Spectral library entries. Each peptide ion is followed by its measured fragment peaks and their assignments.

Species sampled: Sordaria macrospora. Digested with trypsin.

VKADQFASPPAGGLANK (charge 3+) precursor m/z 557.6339
120.078 / 17, 129.102 / 32 "y1-H2O", 130.086 / 3 "y1-NH3", 136.076 / 14, 147.113 / 5 "y1", 157.097 / 8 "internal SP-CO", 169.097 / 3 "internal PA", 185.092 / 5 "internal SP", 226.118 / 7 "internal PAG", 228.134 / 3 "internal GGL",
228.170 / 4 "b2", 234.144 / 3, 244.093 / 3 "internal DQ", 244.129 / 3 "y2-NH3", 261.156 / 6 "y2", 266.149 / 2 "internal PPA", 283.140 / 3 "internal PAGG", 297.154 / 2, 299.171 / 3 "internal LAN", 315.129 / 6 "internal ADQ",
315.166 / 2 "y3-NH3", 332.193 / 5 "y3", 364.208 / 11 "y8^2+", 368.229 / 3, 396.225 / 6 "b4-H2O", 439.265 / 3, 462.196 / 5 "internal ADQF", 465.281 / 3, 467.262 / 8 "internal PAGGLA", 493.277 / 5 "internal PPAGGL",
502.298 / 4 "y5", 525.268 / 2 "b5-NH3", 533.233 / 4, 542.294 / 6 "b5", 559.319 / 25 "y6", 564.316 / 6, 581.302 / 4, 599.318 / 4, 602.255 / 3, 616.330 / 5,
620.263 / 3, 630.360 / 21 "y7", 644.331 / 3, 661.335 / 5, 671.327 / 2, 678.359 / 5, 679.341 / 7, 689.362 / 12 "b6", 696.364 / 3, 709.400 / 5,
710.385 / 5 "y8-NH3", 717.369 / 3, 718.383 / 5, 719.374 / 3, 727.409 / 100 "y8", 730.350 / 2, 748.363 / 5, 760.398 / 9 "b7", 776.365 / 4, 812.394 / 3,
824.463 / 93 "y9", 829.419 / 22 "b8-H2O", 847.431 / 29 "b8", 911.493 / 12 "y10"
Match confidence: 99%

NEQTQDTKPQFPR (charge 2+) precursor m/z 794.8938
126.467 / 2, 129.102 / 10, 147.113 / 2, 175.119 / 5 "y1", 197.128 / 2, 215.138 / 4, 216.098 / 7 "a2", 226.082 / 5 "b2-H2O", 226.118 / 2 "internal PQ", 230.113 / 5 "internal QT",
244.093 / 14 "b2", 261.119 / 3, 272.172 / 18 "y2", 329.192 / 10, 338.099 / 2, 345.137 / 2 "internal TQD", 353.181 / 2, 355.125 / 4 "b3-NH3", 372.152 / 14 "b3", 419.238 / 7 "y3",
455.188 / 8 "b4-H2O", 456.171 / 6 "b4-NH3", 473.198 / 12 "b4", 547.299 / 2 "y4", 549.785 / 2 "y9-H2O^2+", 558.790 / 2 "y9^2+", 584.227 / 2 "b5-NH3", 598.297 / 11, 599.292 / 6, 609.315 / 6 "y10^2+",
627.321 / 3 "y5-NH3", 644.351 / 100 "y5", 655.818 / 2, 664.836 / 4 "y11-NH3^2+", 673.343 / 7 "y11^2+", 685.322 / 5, 686.335 / 2, 707.355 / 3, 716.281 / 2 "b6", 728.860 / 5 "y12-H2O^2+",
737.863 / 2 "y12^2+", 742.853 / 3, 756.362 / 3, 757.365 / 10, 772.442 / 17 "y6", 777.852 / 2, 785.886 / 10 "precursor-H2O^2+", 786.376 / 14 "precursor-NH3^2+", 800.301 / 2 "b7-NH3", 873.496 / 38 "y7",
941.433 / 12, 970.521 / 2 "y8-H2O", 988.519 / 35 "y8", 1041.470 / 2, 1099.539 / 8 "y9-NH3", 1109.516 / 3, 1110.526 / 17, 1116.577 / 34 "y9", 1170.545 / 2 "b10", 1217.630 / 38 "y10",
1327.662 / 18 "y11-H2O", 1328.645 / 3 "y11-NH3", 1345.661 / 8 "y11", 1552.737 / 6
Match confidence: 99%